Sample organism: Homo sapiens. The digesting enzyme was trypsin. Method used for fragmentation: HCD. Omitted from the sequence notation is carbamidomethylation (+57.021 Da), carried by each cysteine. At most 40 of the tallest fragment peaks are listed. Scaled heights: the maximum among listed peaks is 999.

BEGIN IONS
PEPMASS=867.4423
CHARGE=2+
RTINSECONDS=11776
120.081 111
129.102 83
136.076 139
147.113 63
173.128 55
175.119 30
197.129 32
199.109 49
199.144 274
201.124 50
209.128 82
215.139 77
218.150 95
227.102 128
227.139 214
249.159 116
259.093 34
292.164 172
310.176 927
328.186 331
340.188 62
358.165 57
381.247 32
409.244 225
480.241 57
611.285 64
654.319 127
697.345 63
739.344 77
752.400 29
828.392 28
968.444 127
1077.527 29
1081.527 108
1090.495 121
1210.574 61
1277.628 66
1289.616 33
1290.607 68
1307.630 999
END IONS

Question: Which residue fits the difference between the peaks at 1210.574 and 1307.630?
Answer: A gap of 97.056 fits proline (P), residue mass 97.053.

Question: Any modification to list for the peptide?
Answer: Yes. On the peptide: acetylation on the N-terminus.

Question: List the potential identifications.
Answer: {"[Acetyl]-ALTVPELTQQMFDAK": "99%"}

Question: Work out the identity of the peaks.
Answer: immonium F at 120.081, y1-H2O at 129.102, y1 at 147.113, internal VP at 197.129, internal PE-CO at 199.109, a2 at 199.144, y2-NH3 at 201.124, b2-H2O at 209.128, internal LT at 215.139, y2 at 218.150, internal PE at 227.102, b2 at 227.139, b3-H2O at 310.176, b3 at 328.186, internal PEL at 340.188, b4-H2O at 409.244, y4 at 480.241, y5 at 611.285, y11++ at 654.319, y6 at 739.344, y8 at 968.444, y9 at 1081.527, y10 at 1210.574, y11-H2O at 1289.616, y11-NH3 at 1290.607, y11 at 1307.630

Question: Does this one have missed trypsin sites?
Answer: Zero missed sites.

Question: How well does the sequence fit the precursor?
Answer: Error in ppm: -0.3 (calculated m/z 867.4426).

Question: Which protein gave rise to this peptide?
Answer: Tubulin beta-3 chain (TUBB3, Q13509), residues 283 to 297; the same sequence is also encoded elsewhere (other genes: 2).